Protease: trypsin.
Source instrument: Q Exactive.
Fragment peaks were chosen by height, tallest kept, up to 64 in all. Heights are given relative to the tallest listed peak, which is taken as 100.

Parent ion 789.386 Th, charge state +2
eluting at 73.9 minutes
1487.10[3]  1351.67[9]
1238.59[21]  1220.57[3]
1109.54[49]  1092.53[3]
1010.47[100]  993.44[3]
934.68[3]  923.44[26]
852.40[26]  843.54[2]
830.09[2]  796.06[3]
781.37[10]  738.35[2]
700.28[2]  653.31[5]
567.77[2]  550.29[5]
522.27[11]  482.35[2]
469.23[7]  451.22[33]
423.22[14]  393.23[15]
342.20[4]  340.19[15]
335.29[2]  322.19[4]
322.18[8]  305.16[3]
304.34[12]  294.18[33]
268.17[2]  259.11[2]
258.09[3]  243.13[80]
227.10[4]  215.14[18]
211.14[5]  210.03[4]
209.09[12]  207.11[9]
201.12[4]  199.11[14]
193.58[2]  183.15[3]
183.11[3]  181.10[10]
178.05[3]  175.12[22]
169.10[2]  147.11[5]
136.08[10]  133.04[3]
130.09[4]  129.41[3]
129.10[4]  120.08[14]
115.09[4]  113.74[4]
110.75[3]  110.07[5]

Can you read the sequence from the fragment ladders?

For the precursor at m/z 789.386 in charge state 2+, the neutral mass is 1576.757 Da.

Here is the y series, read from the C-terminus and starting from water plus a proton (19.018):
y1 175.12: +156.10 = R
y2 322.19: +147.07 = F
y3 393.23: +71.04 = A
y4 522.27: +129.04 = E
y5 653.31: +131.04 = M
y6 781.37: +128.06 = Q
y7 852.40: +71.03 = A
y8 923.44: +71.04 = A
y9 1010.47: +87.03 = S
y10 1109.54: +99.07 = V
y11 1238.59: +129.05 = E
y12 1351.67: +113.08 = L/I
Whole peptide (MH+) minus the last y ion: 226.09 = a gap, perhaps E + P

The b series is read from the N-terminus and starts from a proton (1.007):
b2 227.10: +226.09 = a gap, perhaps E + P
b3 340.19: +113.09 = L/I
b4 469.23: +129.04 = E

Reading, N- to C-terminus: <gap 226.09>LEVSAAQMEAFR (unresolved stretches are given as masses). Any L could be I.

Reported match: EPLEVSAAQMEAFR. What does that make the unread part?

EP weighs 226.095, for the gap of 226.09.
The whole peptide comes to 1576.756 Da, against 1576.757 measured.

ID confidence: very strong, 99%
Annotated peaks: immonium F 120.08; y1 175.12; int(PL-CO) 183.15; a2 199.11; b2-H2O 209.09; int(PL) 211.14; int(LE-CO) 215.14; b2 227.10; int(LE) 243.13; y2-NH3 305.16; b3-H2O 322.18; y2 322.19; b3 340.19; int(LEV) 342.20; y3 393.23; b4-H2O 451.22; b4 469.23; y4 522.27; b5-H2O 550.29; y5 653.31; y6 781.37; y7 852.40; y8 923.44; y9-NH3 993.44; y9 1010.47; y10 1109.54; y11-H2O 1220.57; y11 1238.59; y12 1351.67